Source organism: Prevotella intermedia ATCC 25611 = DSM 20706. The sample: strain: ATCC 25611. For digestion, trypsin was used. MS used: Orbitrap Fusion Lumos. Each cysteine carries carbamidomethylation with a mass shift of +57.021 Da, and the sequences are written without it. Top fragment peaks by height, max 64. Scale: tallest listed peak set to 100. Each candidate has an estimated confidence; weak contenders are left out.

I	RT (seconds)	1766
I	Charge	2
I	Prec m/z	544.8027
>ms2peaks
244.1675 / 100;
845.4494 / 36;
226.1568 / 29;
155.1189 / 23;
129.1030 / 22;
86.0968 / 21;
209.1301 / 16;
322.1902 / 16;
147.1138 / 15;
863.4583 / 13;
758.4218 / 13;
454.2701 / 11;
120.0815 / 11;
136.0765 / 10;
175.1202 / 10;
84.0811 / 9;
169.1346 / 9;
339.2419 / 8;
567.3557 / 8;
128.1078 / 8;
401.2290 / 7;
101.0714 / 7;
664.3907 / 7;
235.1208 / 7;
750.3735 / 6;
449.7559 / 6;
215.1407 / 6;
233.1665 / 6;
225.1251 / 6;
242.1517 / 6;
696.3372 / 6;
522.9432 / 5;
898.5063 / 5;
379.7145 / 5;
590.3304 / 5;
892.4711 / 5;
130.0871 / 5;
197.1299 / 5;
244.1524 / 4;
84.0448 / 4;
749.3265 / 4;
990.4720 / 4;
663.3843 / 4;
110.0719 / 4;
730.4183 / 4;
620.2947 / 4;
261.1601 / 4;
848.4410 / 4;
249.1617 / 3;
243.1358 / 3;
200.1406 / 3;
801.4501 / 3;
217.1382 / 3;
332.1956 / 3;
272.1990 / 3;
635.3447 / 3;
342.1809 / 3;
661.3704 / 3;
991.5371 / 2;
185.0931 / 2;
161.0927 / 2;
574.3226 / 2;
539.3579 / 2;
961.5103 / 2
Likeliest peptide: [+26.0157]-AKIDLYDPK
How sure: 0.75
Other contenders: -
Peak assignments: 84.0811 -> imm K-NH3, 86.0968 -> imm L/I, 129.1030 -> y1-H2O, 130.0871 -> y1-NH3, 136.0765 -> imm Y, 147.1138 -> y1, 209.1301 -> b2-NH3, 226.1568 -> b2, 244.1675 -> y2, 339.2419 -> b3, 454.2701 -> b4, 539.3579 -> a5, 567.3557 -> b5, 635.3447 -> y5, 730.4183 -> b6, 750.3735 -> y6, 845.4494 -> b7, 863.4583 -> y7